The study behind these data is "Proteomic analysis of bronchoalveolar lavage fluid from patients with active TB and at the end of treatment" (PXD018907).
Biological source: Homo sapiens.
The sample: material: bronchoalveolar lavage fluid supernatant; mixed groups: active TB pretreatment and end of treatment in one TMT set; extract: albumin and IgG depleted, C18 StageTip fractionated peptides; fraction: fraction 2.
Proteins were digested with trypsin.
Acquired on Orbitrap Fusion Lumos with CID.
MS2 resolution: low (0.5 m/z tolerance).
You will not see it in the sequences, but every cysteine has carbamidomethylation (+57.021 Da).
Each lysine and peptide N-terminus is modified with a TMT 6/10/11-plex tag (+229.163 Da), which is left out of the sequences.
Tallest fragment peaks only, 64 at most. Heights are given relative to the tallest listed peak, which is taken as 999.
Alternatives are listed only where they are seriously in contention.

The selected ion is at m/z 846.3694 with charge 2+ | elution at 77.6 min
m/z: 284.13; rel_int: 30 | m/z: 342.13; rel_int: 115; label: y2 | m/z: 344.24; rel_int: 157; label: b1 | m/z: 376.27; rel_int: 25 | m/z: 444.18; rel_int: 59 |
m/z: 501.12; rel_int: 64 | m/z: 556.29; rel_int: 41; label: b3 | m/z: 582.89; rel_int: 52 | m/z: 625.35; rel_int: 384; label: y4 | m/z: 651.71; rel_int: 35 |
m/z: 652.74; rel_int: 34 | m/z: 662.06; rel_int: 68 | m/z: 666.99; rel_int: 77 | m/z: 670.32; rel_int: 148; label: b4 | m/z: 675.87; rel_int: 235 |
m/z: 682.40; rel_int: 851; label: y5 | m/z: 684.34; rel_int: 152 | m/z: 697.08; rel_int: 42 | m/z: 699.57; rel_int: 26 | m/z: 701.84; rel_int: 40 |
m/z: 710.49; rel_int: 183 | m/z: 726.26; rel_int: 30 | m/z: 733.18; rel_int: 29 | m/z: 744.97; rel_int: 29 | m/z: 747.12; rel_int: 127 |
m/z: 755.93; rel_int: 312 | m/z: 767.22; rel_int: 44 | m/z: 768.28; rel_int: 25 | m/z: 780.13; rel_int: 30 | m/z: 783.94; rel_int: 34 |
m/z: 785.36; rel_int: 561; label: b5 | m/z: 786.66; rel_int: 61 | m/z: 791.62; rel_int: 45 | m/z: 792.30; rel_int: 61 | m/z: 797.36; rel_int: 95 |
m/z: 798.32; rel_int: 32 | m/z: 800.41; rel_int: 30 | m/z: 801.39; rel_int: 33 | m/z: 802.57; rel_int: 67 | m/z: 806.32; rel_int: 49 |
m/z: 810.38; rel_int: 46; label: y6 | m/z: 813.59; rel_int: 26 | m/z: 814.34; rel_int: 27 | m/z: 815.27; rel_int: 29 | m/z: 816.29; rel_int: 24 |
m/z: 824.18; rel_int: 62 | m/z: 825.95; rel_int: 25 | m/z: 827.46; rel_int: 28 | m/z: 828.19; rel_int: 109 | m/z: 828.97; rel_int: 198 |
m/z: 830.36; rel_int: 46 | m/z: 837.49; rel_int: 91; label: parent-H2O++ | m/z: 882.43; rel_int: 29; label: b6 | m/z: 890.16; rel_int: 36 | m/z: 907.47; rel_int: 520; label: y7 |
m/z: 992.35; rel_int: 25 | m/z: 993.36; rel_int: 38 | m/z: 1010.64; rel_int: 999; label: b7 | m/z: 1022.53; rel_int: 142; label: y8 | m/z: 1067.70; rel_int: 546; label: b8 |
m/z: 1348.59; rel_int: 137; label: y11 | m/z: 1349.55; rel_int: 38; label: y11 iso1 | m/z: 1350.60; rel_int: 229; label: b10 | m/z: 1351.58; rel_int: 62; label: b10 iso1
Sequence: NPDNDPQGPWCY
Match confidence: firm
Other candidates: nothing close
Formula: C71[13C]4H103N18[15N]O24S; Theoretical neutral mass: 1690.7249 Da; Share of listed intensity explained: 64%; Backbone bonds with an ion: 8 of 11; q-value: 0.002; Protein's organism: Homo sapiens; Peptide ends: one end was not made by the enzyme